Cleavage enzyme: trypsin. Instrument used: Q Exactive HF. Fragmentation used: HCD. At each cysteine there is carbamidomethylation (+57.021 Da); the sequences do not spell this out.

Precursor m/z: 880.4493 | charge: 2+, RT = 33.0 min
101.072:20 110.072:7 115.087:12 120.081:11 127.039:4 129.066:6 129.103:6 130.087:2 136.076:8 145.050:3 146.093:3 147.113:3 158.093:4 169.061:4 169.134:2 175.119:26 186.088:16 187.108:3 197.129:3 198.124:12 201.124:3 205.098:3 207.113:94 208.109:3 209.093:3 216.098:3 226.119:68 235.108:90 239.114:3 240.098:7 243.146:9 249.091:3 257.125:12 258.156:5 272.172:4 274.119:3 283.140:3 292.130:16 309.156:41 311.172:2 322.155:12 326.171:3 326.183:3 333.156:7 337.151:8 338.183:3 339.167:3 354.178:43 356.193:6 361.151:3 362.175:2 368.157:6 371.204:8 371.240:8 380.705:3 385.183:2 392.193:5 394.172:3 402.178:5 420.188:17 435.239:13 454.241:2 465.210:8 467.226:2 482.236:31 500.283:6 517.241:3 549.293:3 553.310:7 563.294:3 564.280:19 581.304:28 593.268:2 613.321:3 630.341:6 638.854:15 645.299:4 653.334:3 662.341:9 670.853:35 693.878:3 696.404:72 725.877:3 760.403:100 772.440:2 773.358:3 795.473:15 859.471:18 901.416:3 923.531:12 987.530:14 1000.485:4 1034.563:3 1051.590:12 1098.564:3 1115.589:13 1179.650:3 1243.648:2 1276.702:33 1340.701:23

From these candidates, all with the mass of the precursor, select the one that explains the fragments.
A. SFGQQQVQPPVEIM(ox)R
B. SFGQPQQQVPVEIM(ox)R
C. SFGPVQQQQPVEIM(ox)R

Answer B: SFGQPQQQVPVEIM(ox)R. b and y ions matched to peaks: 11 for A, 19 for B and 8 for C.

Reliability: 0.99
Interpreted peaks: immonium Q at 101.072; immonium F at 120.081; y1-NH3 at 158.093; internal VP-CO at 169.134; y1 at 175.119; internal GQ at 186.088; internal VP at 197.129; internal QP-CO at 198.124; internal FG at 205.098; a2 at 207.113; internal QP at 226.119; b2 at 235.108; internal QQ at 257.125; y2-CH4SO at 258.156; b3-H2O at 274.119; internal GQP at 283.140; b3 at 292.130; y2 at 322.155; internal PVE at 326.171; internal FGQ at 333.156; internal QPQ at 354.178; internal QQV at 356.193; y3-CH4SO at 371.240; internal QQQ at 385.183; a4 at 392.193; b4-H2O at 402.178; b4 at 420.188; y3 at 435.239; internal QPQQ at 482.236; y4-CH4SO at 500.283; b5 at 517.241; y9-H2O++ at 549.293; y4 at 564.280; internal PQQQV at 581.304; y10-H2O++ at 613.321; y11-CH4SO++ at 638.854; b6 at 645.299; y11-NH3++ at 662.341; y11++ at 670.853; y6-CH4SO at 696.404; y12-H2O++ at 725.877; y6 at 760.403; b7 at 773.358; y7-CH4SO at 795.473; y7 at 859.471; b8 at 901.416; y8-CH4SO at 923.531; y8 at 987.530; b9 at 1000.485; y9-CH4SO at 1051.590; y9-NH3 at 1098.564; y9 at 1115.589; y10-CH4SO at 1179.650; y10 at 1243.648; y11-CH4SO at 1276.702; y11 at 1340.701